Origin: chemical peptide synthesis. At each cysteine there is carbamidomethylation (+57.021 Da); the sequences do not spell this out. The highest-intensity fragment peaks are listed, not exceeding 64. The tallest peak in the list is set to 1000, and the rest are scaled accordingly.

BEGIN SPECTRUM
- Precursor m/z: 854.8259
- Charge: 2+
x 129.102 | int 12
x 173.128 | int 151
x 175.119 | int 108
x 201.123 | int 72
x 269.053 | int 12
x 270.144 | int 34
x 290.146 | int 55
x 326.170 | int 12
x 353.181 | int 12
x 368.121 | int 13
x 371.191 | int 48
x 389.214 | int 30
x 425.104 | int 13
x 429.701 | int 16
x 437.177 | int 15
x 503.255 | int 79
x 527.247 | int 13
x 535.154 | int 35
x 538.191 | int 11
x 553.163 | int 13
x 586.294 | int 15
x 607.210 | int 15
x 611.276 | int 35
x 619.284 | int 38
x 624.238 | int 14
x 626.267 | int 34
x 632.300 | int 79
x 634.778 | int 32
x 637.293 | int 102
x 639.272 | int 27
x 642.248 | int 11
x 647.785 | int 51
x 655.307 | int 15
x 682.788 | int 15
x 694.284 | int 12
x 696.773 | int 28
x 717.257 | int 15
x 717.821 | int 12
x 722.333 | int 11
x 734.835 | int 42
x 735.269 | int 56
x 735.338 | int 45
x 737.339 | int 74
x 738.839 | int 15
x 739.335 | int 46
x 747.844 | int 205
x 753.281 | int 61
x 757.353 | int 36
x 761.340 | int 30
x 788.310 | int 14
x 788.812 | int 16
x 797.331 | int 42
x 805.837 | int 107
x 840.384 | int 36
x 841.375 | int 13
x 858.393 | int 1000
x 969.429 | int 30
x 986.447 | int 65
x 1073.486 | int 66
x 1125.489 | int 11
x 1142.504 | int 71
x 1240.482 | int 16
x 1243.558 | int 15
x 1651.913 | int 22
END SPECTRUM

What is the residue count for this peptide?
14 residues in total.

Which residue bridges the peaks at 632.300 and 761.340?
That is a gap of 129.040, so it matches glutamate (E) (residue mass 129.043).

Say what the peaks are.
173.128: a2; 175.119: y1; 201.123: b2; 269.053: int S[Phospho]T; 270.144: b3-H3PO4; 290.146: y2; 368.121: b3; 371.191: b4-H3PO4; 389.214: y3; 429.701: y7²⁺; 503.255: y4; 538.191: b5-H3PO4; 632.300: y5; 753.281: b7-H3PO4; 761.340: y6; 805.837: precursor-H3PO4²⁺; 840.384: y7-H2O; 841.375: y7-NH3; 858.393: y7; 969.429: y8-NH3; 986.447: y8; 1073.486: y9; 1142.504: y10-H3PO4; 1240.482: y10; 1243.558: y11-H3PO4

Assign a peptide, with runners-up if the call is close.
- TVS[Phospho]TS[Phospho]SQPEENVDR	0.85
- T[Phospho]VSTS[Phospho]SQPEENVDR	0.10